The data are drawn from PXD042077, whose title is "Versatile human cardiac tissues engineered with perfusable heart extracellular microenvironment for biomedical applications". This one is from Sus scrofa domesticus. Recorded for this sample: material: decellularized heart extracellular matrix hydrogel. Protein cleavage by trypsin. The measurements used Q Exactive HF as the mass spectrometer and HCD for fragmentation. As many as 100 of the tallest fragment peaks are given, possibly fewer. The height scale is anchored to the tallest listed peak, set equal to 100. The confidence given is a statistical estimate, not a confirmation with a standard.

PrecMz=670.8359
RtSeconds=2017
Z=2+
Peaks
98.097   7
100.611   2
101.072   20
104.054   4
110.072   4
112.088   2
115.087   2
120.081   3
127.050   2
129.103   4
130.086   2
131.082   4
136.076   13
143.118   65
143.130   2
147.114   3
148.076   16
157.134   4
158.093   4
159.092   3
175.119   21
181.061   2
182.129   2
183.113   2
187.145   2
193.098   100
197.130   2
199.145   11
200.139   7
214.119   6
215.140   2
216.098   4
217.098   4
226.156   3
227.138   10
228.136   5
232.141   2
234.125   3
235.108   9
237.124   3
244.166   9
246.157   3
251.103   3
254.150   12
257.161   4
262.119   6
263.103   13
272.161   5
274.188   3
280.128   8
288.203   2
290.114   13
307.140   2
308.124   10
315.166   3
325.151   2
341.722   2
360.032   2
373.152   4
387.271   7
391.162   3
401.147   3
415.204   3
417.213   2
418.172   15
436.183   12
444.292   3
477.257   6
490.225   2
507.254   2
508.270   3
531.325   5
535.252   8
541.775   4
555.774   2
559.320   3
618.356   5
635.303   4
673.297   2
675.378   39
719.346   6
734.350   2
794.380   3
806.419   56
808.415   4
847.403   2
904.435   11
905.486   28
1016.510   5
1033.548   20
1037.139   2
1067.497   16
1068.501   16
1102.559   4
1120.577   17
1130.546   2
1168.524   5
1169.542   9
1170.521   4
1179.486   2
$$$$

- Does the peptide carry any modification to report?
  Yes, this peptide has carbamidomethylation on the N-terminus.

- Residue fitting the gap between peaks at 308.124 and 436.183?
  The residue matching the gap of 128.059 is glutamine (Q), residue mass 128.059.

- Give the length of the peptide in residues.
  12 amino acid residues.

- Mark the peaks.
  a1 (193.098), y8 (806.419), y7 (675.378), y9 (905.486), y1 (175.119), imm(Q) (101.072), y10 (1033.548), y11 (1120.577), b3-H2O (418.172), imm(Y) (136.076), b2-H2O (290.114), b3 (436.183), b2 (308.124), b4 (535.252), a2 (280.128), internal QV-CO (200.139), y3 (387.271), y5 (531.325), y6 (618.356), internal QV (228.136), internal SQ (216.098), y11-H2O (1102.559), y1-NH3 (158.093), imm(M) (104.054), y2-NH3 (257.161), y4 (444.292), y2 (274.188), internal SQV (315.166), y10-H2O++ (508.270), imm(R-NH3) (112.088), a4 (507.254)

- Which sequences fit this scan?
  [Carbamidomethyl]-YSQVMGSSGIVR
Confidence: 85%